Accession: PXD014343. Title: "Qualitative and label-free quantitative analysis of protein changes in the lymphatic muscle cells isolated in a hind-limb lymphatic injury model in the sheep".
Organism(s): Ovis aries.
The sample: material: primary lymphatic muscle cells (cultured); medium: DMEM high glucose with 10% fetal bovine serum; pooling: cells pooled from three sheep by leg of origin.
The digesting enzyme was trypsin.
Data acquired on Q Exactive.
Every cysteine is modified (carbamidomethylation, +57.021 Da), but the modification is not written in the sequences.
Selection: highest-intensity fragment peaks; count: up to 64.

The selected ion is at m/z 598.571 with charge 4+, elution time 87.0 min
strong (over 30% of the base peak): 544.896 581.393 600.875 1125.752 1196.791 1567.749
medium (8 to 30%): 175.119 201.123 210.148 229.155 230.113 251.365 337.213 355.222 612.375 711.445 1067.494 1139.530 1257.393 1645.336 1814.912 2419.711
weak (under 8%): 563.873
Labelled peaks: 1567.749 y14, 711.445 b7, 612.375 b6, 1067.494 y10, 175.119 y1
ID: KGDIVVVLTGWRPGSGFTNTMR (confidence 0.60); another sequence or form (confidence 0.40)
Precursor neutral mass: 2390.255 Da